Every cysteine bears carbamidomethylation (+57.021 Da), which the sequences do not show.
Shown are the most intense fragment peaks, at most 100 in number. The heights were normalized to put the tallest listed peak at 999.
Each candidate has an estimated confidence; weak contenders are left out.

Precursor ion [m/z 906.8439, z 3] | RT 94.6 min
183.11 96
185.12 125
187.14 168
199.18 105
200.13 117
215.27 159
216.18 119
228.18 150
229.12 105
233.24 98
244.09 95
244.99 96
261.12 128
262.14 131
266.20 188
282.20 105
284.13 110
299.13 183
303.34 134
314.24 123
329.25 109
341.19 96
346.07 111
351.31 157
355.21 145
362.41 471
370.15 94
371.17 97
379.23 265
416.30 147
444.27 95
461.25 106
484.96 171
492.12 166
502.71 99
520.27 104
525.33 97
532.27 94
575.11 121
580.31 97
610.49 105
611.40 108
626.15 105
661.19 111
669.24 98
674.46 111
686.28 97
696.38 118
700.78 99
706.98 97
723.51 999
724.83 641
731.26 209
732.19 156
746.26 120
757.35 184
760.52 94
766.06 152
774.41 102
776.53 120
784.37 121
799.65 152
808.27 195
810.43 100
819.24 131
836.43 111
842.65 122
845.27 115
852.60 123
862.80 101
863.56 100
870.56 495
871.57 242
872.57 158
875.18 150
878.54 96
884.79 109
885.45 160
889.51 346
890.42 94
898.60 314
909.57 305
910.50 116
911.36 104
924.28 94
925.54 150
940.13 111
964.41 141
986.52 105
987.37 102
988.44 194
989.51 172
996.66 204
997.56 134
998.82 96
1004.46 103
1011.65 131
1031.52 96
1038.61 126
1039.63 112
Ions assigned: b3 (266.20), y6^2+ (362.41), b4 (379.23), y3 (416.30), y6 (723.51), y7 or b9-18 (852.60), b9 (870.56), b9 M+1 (871.57), y8 (909.57), y8 M+1 (910.50), y9 (996.66), y9 M+1 (997.56), b20^2+ (998.82)
Top hit: APPLPPALLPALSQLQDSGEPPLIQR
Confidence: firm
PTMs: none
Formula: C124H204N32O36
Theoretical neutral mass: 2717.5116 Da
Precursor mass error: -0.6 ppm
Cleavages seen: 7 of 25
Order not shown by the fragments: A1-P3, P5-L9, P10-D17, G19-E20, P21-L23, I24-R26

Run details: The biological material was derived from Mus musculus. Sample conditions: material: oncogene-expressing (E1A, HRas G12V) mouse embryonic fibroblasts; genotype: control shRNA (Renilla); medium: DMEM with 10% FBS. enzyme=trypsin. These are HCD spectra acquired on Orbitrap Eclipse. Fragments were measured at unit resolution, so match them within 0.5 m/z.